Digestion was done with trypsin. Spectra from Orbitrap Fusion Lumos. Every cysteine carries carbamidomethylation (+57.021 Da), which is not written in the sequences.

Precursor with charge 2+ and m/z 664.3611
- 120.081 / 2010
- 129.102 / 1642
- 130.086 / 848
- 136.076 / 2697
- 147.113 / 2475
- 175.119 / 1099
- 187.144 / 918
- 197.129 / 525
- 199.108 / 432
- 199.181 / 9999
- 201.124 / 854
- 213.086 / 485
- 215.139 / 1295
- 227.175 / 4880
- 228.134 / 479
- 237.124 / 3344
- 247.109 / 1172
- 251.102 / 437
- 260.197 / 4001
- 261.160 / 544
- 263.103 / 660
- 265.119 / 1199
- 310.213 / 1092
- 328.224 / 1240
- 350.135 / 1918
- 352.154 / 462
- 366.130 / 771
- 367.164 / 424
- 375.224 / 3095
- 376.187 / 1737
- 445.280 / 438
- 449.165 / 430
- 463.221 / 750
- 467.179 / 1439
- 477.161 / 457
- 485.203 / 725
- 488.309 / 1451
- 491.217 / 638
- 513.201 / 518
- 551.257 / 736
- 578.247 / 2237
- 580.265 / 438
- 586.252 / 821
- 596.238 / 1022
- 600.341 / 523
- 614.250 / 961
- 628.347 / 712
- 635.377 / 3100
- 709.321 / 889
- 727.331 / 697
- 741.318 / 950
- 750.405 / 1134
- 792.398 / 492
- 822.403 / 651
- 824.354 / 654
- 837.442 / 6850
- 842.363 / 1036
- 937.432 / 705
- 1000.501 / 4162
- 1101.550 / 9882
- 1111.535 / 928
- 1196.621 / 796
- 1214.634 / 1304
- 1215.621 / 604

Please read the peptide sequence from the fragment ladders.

Precursor neutral mass is 1326.708 Da (m/z 664.3611, charge state 2+).

y ladder, starting at 19.018 for water plus a proton, read from the C-terminus:
y1 147.113: +128.095 = K
y2 260.197: +113.084 = L/I
y3 375.224: +115.027 = D
y4 488.309: +113.085 = L/I
y5 635.377: +147.068 = F
y6 750.405: +115.028 = D
y7 837.442: +87.037 = S
y8 1000.501: +163.059 = Y
y9 1101.550: +101.049 = T
y10 1214.634: +113.084 = L/I
Gap between the last y ion and the whole peptide (MH+): 113.08 = L/I

b series from the N-terminal end, starting value H+ (1.007):
b2 227.175: +226.168 = perhaps L/I + L/I
b3 328.224: +101.049 = T

Match = ILTYSDFIDIK, mass (calc.) = 1326.707 Da. The ladders do not distinguish L from I.

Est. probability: 0.99
Interpreted peaks: 199.181 is a2, 1101.550 is y9, 837.442 is y7, 227.175 is b2, 1000.501 is y8, 260.197 is y2, 237.124 is int(TY-CO), 635.377 is y5, 375.224 is y3, 136.076 is immonium Y, 147.113 is y1, 120.081 is immonium F, 350.135 is int(SDF), 376.187 is int(DFI), 129.102 is y1-H2O, 488.309 is y4, 467.179 is int(TYSD), 1214.634 is y10, 215.139 is int(LT), 328.224 is b3, 265.119 is int(TY), 247.109 is int(TY-H2O), 750.405 is y6, 310.213 is b3-H2O, 187.144 is int(LT-CO), 130.086 is y1-NH3, 1196.621 is y10-H2O, 366.130 is int(YSD), 463.221 is int(SDFI), 263.103 is int(DF), 822.403 is b7-H2O, 491.217 is int(DFID), 261.160 is int(FI), 197.129 is int(LT-H2O), 513.201 is int(YSDF), 352.154 is int(TYS), 251.102 is int(YS)